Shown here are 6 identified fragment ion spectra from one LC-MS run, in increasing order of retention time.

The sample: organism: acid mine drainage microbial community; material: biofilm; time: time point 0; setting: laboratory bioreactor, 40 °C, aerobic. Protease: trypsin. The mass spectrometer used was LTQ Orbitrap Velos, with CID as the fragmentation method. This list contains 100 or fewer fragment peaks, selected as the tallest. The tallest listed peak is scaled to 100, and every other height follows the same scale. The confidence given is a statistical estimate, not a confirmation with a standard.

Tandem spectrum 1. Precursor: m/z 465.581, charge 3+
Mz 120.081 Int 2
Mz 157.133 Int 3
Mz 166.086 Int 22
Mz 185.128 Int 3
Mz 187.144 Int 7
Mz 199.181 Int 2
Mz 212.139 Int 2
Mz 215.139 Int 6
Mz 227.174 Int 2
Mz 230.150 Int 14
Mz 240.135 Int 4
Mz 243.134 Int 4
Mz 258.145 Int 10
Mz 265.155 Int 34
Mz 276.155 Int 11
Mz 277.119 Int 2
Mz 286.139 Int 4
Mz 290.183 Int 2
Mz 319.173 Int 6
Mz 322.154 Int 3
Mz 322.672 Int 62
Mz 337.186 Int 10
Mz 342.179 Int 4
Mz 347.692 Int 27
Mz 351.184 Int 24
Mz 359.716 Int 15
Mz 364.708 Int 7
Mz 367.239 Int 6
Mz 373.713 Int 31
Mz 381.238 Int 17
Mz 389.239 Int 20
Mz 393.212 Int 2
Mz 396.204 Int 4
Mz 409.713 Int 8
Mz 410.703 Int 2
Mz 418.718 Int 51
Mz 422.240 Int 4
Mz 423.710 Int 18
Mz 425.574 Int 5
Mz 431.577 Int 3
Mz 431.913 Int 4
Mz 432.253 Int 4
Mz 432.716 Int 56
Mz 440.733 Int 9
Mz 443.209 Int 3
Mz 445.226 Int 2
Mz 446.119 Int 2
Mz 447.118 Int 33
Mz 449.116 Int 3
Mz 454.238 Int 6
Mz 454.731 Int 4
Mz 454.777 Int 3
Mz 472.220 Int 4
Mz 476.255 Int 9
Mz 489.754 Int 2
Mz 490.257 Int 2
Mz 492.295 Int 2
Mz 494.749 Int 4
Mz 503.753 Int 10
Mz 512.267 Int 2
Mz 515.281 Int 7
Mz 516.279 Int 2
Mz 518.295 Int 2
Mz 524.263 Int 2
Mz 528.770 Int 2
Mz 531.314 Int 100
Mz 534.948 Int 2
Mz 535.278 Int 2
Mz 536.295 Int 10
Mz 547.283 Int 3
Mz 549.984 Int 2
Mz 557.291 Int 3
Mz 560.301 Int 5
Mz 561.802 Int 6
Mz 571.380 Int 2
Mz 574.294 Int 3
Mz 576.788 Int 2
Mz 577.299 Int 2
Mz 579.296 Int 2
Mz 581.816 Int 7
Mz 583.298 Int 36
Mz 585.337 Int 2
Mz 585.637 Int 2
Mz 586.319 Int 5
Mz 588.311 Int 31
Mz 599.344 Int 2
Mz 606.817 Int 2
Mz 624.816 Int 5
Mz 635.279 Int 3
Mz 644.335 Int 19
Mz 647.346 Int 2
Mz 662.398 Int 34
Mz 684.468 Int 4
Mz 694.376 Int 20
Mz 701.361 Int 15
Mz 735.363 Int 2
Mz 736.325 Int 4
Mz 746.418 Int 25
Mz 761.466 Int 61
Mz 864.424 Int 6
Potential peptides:
* TKLGDWYAAIEK [high]
Fragment annotation: b2-H2O = 212.139, b2 = 230.150, b5(2+) = 258.145, y2 = 276.155, internal-LGD = 286.139, b6-H2O(2+) = 342.179, y6(2+) = 347.692, b6(2+) = 351.184, y3 = 389.239, b7-H2O(2+) = 423.710, b7(2+) = 432.716, y7(2+) = 440.733, internal-LGDW = 472.220, b9-H2O(2+) = 494.749, b9(2+) = 503.753, b5 = 515.281, y5 = 531.314, b10(2+) = 560.301, y10-H2O(2+) = 574.294, y10(2+) = 583.298, b11(2+) = 624.816, y11(2+) = 647.346, y6 = 694.376, b6 = 701.361, b7 = 864.424

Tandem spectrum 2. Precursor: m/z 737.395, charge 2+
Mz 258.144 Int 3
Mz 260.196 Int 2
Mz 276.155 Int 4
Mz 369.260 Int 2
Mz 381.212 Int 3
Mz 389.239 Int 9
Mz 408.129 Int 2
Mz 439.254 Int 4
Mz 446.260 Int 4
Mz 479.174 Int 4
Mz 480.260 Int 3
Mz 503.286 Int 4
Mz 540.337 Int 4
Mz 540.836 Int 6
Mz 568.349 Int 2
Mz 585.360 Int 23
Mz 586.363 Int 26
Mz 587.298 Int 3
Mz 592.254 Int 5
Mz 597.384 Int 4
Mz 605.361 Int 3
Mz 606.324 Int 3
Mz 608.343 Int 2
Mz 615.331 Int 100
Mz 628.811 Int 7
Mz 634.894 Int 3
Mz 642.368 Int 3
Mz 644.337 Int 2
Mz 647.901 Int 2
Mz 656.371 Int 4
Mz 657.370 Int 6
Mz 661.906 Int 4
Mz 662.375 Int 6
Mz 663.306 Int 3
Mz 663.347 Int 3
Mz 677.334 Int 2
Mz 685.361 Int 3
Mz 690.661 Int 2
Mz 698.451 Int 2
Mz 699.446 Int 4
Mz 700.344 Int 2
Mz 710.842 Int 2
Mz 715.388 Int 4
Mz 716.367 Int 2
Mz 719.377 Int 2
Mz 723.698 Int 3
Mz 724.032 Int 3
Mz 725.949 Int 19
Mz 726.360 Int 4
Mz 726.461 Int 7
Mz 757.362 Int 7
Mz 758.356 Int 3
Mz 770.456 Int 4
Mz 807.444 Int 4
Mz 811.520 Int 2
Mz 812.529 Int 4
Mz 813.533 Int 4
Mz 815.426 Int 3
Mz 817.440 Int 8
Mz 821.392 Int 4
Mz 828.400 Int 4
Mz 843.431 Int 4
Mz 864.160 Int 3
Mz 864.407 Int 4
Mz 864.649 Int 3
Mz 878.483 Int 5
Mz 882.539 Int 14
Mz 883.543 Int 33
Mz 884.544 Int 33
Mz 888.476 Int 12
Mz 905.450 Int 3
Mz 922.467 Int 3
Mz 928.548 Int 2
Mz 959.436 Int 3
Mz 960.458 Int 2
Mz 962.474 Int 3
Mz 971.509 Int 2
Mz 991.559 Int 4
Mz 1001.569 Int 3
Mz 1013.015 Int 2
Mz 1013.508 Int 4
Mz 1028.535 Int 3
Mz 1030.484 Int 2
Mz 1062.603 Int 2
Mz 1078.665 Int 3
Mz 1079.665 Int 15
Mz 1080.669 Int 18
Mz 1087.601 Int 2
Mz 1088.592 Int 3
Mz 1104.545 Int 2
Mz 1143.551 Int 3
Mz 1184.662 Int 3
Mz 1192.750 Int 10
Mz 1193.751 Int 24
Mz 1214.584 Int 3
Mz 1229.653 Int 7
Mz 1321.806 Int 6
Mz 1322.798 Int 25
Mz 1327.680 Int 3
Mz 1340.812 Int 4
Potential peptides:
* MLPMIASNLGGELK [high]
Fragment annotation: y2 = 260.196, y3 = 389.239, y4 = 446.260, y5 = 503.286, y12-H2O(2+) = 606.324, y12(2+) = 615.331, b7-H2O = 726.360, y8 = 817.440, y9 = 888.476, b9 = 971.509, y10 = 1001.569, b10 = 1028.535, b12 = 1214.584, y12 = 1229.653, b13 = 1327.680

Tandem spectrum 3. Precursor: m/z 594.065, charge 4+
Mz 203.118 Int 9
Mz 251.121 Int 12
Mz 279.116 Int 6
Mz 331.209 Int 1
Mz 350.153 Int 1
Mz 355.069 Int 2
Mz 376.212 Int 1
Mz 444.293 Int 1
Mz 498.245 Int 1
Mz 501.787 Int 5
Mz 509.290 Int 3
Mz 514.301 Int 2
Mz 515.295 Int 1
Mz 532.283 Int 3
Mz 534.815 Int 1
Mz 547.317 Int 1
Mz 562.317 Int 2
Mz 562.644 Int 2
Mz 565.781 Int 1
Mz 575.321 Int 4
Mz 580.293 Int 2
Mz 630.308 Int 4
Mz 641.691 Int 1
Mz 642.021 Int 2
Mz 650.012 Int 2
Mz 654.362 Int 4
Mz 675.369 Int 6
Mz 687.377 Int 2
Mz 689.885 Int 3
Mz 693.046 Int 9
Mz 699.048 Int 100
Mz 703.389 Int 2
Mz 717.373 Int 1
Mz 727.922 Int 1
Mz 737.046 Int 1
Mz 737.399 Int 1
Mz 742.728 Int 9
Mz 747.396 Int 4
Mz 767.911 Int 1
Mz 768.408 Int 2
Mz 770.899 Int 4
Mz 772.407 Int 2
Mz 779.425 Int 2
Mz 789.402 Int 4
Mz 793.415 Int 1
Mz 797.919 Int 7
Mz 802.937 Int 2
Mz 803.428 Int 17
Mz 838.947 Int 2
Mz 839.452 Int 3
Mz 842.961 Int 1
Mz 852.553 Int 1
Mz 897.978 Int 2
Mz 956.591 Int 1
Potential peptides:
* FMATKTVTDADVDTFIAALSKK [fairly high]
Fragment annotation: a2 = 251.121, b2 = 279.116, b3 = 350.153, b9(2+) = 498.245, y15(3+) = 532.283, y10(2+) = 547.317, y18(3+) = 641.691, y18(3+) 13C = 642.021, y12(2+) = 654.362, y19(3+) = 675.369, y13(2+) = 689.885, y20(3+) = 699.048, y21(3+) = 742.728, y14(2+) = 747.396, y15-NH3(2+) = 789.402, y15(2+) = 797.919, y16-NH3(2+) = 838.947, y16-NH3(2+) 13C = 839.452, y17(2+) = 897.978

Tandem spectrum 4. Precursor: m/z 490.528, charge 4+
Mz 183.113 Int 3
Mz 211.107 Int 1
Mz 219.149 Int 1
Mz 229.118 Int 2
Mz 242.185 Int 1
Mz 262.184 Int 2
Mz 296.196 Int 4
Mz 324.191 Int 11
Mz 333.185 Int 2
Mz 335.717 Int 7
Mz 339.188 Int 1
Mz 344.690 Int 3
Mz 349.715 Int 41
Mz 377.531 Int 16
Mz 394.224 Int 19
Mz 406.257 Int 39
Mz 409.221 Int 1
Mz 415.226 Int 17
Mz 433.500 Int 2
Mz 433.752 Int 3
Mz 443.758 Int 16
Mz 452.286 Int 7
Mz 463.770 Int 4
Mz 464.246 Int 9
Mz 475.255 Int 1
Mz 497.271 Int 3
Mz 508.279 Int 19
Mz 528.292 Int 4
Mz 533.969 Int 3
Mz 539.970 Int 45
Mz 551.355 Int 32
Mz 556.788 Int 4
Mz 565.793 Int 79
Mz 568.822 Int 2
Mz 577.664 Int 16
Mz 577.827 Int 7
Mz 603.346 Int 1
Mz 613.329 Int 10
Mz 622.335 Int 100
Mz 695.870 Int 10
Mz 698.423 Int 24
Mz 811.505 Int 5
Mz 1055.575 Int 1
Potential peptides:
* EVIKVFLDEVVAEANRK [high]
Fragment annotation: b2-H2O = 211.107, b2 = 229.118, internal-IK = 242.185, b3-H2O = 324.191, y9(3+) = 339.188, y6(2+) = 344.690, b6-H2O(2+) = 349.715, y10(3+) = 377.531, y7(2+) = 394.224, b7-H2O(2+) = 406.257, y11(3+) = 415.226, y15(4+) = 433.500, y15(4+) 13C = 433.752, y8(2+) = 443.758, b4-H2O = 452.286, b8-H2O(2+) = 463.770, y12(3+) = 464.246, internal-VFLD = 475.255, y13(3+) = 497.271, y9(2+) = 508.279, b9-H2O(2+) = 528.292, y14(3+) = 539.970, b5-H2O = 551.355, y10-H2O(2+) = 556.788, y10(2+) = 565.793, y15(3+) = 577.664, b10-H2O(2+) = 577.827, y11-H2O(2+) = 613.329, y11(2+) = 622.335, y12(2+) = 695.870, b6-H2O = 698.423, b7-H2O = 811.505, b9-H2O = 1055.575

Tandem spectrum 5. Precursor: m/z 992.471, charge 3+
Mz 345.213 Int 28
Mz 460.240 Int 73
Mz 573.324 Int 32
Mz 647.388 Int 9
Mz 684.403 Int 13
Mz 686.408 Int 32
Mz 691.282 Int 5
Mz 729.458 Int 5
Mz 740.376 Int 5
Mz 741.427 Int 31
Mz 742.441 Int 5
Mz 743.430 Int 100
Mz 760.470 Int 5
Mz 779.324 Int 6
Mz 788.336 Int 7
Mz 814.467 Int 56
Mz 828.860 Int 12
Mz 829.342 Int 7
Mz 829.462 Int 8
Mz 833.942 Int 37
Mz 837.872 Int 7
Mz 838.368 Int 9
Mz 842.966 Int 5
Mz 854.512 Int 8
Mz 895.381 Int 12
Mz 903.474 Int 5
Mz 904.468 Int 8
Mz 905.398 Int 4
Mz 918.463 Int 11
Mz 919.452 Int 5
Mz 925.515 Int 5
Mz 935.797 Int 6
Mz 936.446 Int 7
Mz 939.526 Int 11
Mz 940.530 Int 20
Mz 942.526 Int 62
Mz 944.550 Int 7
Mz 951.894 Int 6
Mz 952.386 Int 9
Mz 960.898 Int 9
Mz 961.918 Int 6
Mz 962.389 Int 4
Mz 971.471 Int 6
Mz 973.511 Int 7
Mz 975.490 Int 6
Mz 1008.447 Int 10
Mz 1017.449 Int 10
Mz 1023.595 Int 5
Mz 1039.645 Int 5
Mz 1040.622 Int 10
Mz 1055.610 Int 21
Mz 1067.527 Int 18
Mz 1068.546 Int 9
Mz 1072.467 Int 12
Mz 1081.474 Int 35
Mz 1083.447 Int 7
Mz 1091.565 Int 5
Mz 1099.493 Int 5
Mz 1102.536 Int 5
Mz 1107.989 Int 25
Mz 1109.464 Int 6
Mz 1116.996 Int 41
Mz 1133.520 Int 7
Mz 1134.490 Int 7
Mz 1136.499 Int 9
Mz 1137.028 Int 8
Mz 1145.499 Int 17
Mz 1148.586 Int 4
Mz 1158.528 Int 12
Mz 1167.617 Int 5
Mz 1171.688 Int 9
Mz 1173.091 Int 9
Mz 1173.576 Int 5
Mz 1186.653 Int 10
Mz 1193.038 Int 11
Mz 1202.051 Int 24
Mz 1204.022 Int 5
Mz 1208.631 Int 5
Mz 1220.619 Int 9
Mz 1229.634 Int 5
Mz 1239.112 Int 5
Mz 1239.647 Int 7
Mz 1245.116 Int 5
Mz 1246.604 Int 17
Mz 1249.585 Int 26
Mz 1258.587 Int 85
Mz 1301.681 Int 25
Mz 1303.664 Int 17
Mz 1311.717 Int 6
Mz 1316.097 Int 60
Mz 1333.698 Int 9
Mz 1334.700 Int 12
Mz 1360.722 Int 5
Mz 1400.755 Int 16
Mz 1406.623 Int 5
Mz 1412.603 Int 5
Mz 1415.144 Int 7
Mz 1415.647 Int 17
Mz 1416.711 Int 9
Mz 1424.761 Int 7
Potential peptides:
* SEKGSMGFDAATETYVDMIQAGIIDPTK [high]
Fragment annotation: y3 = 345.213, y4 = 460.240, y5 = 573.324, y6 = 686.408, y7 = 743.430, b15-H2O(2+) = 779.324, b15(2+) = 788.336, y8 = 814.467, b16-H2O(2+) = 828.860, b16(2+) = 837.872, b16(2+) 13C = 838.368, b17(2+) = 895.381, y9 = 942.526, b18-H2O(2+) = 951.894, b18-NH3(2+) = 952.386, b18(2+) = 960.898, b19-H2O(2+) = 1008.447, b19(2+) = 1017.449, y10 = 1055.610, y20-H2O(2+) = 1067.527, b20-H2O(2+) = 1072.467, b11 = 1081.474, b21-H2O(2+) = 1107.989, b21(2+) = 1116.996, b22-H2O(2+) = 1136.499, b22(2+) = 1145.499, y11 = 1186.653, b23-H2O(2+) = 1193.038, b23(2+) = 1202.051, b24-H2O(2+) = 1249.585, b24(2+) = 1258.587, y12 = 1301.681, b25(2+) = 1316.097, y13 = 1400.755, b27-NH3(2+) = 1406.623, b14 = 1412.603, b27(2+) = 1415.144, b27(2+) 13C = 1415.647

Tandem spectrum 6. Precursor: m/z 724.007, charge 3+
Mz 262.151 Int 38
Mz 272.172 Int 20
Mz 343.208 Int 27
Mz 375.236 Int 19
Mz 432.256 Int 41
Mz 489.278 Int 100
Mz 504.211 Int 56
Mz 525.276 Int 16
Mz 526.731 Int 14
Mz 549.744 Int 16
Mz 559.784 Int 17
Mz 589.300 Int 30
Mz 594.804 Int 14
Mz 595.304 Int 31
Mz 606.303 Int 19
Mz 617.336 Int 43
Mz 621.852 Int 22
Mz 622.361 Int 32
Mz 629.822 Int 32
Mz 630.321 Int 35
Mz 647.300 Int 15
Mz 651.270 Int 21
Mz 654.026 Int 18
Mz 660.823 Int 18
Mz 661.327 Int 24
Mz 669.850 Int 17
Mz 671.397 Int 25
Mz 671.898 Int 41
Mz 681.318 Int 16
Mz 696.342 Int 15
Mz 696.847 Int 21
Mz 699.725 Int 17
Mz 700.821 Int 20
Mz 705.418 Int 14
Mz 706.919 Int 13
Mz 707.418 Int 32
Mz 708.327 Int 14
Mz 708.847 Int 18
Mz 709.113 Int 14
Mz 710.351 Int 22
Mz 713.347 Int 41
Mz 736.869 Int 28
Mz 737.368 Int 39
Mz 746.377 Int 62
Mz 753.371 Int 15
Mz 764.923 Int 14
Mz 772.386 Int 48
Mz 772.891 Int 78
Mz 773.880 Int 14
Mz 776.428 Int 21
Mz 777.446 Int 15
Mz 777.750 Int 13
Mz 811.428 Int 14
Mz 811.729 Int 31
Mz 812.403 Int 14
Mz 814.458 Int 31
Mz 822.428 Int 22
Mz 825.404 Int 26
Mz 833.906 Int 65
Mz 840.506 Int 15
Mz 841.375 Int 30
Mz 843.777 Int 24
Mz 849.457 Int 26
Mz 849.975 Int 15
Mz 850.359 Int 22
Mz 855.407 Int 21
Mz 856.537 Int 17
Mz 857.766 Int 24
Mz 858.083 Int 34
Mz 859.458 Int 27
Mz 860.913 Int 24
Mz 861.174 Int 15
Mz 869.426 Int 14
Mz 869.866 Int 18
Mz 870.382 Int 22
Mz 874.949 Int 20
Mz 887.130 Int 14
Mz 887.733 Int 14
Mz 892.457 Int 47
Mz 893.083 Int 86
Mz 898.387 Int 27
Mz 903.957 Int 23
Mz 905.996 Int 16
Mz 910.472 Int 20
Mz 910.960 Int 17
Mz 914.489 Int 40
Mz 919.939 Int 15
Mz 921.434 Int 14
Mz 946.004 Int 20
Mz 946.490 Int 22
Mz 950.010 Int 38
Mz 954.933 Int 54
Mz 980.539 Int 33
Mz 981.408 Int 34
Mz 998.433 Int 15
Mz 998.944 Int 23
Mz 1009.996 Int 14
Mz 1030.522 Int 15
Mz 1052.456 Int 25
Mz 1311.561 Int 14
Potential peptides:
* GAM[Oxidation]EVFQAMAMQLEQGGLSR [high]
Fragment annotation: y2 = 262.151, y3 = 375.236, y4 = 432.256, y5 = 489.278, b5 = 504.211, y10(2+) = 559.784, y11(2+) = 595.304, y6 = 617.336, b6 = 651.270, y12(2+) = 660.823, y12(2+) 13C = 661.327, y18(3+) = 681.318, y13(2+) = 696.342, y13(2+) 13C = 696.847, y7 = 746.377, y15(2+) = 833.906, y8 = 859.458, b9 = 981.408, b10 = 1052.456, b12 = 1311.561